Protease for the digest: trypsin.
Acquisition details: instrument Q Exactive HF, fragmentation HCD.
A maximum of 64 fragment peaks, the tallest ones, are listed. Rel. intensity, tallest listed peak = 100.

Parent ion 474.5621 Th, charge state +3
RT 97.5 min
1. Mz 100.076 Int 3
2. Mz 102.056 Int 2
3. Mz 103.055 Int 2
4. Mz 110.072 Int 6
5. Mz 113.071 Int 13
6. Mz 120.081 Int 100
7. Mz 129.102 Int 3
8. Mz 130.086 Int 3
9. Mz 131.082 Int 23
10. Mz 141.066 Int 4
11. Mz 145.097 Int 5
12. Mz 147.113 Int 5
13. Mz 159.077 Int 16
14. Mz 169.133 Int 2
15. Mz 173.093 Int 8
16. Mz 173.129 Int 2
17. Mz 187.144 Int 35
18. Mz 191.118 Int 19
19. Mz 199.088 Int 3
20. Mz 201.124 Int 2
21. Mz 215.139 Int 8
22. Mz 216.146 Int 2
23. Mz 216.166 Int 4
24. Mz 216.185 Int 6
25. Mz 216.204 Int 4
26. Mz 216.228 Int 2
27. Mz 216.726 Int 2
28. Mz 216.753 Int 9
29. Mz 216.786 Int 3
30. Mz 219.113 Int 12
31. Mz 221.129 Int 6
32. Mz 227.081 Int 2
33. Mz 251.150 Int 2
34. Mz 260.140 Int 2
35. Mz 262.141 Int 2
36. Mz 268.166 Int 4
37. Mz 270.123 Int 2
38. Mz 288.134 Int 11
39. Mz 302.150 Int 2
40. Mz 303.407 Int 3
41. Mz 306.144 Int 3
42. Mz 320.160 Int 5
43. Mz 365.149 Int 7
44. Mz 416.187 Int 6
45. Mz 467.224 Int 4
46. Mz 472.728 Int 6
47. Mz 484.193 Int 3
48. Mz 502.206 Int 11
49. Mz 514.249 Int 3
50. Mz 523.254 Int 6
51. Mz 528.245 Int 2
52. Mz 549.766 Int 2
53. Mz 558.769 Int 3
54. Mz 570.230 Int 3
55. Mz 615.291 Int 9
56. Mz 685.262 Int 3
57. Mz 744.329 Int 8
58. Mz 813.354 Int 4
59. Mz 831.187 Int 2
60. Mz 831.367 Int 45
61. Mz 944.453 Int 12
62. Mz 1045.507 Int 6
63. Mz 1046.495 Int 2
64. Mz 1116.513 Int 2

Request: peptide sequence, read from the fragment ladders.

The precursor m/z of 474.5621 at charge 3+ translates to a neutral mass of 1420.664 Da.

y series | from C-terminus | start H2O + H+ (19.018):
y1 147.113: +128.095 = K
y2 262.141: +115.028 = D
y3 365.149: +103.008 = C
y4 502.206: +137.057 = H
y5 615.291: +113.085 = L/I
y6 744.329: +129.038 = E
y7 831.367: +87.038 = S
y8 944.453: +113.086 = L/I
y9 1045.507: +101.054 = T
Gap between the last y ion and the whole peptide (MH+): 376.16 = a stretch that the mass alone does not identify

b series, read from the N-terminus, starting from a proton (1.007):
b2 159.077: +158.070 = tentatively A + S, or G + T, order unknown
b3 306.144: +147.067 = F

Joining the ladders at b 306.144 and y 1045.507: 71.03 = A

These steps get as far as (158.070 Da)FATLSELHCDK, leaving the gaps open. Leu and Ile weigh the same, so both are written L.

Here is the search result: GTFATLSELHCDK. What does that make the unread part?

- GT: calculated 158.069, observed 158.070
Total: 1420.666 Da calculated, 1420.664 Da from the precursor.

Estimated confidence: 99%
Assignments:
102.056  immonium E
110.072  immonium H
120.081  immonium F
129.102  y1-H2O
130.086  y1-NH3
131.082  a2
141.066  b2-H2O
145.097  int AT-CO
147.113  y1
159.077  b2
173.093  int AT
173.129  int LS-CO
187.144  int TL-CO
191.118  int FA-CO
201.124  int LS
215.139  int TL
219.113  int FA
251.150  int LH
262.141  y2
288.134  b3-H2O
302.150  int TFA-H2O
306.144  b3
320.160  int TFA
365.149  y3
416.187  y7^2+
467.224  int SELH
472.728  y8^2+
484.193  y4-H2O
502.206  y4
514.249  y9-H2O^2+
523.254  y9^2+
549.766  y10-H2O^2+
558.769  y10^2+
615.291  y5
744.329  y6
813.354  y7-H2O
831.367  y7
944.453  y8
1045.507  y9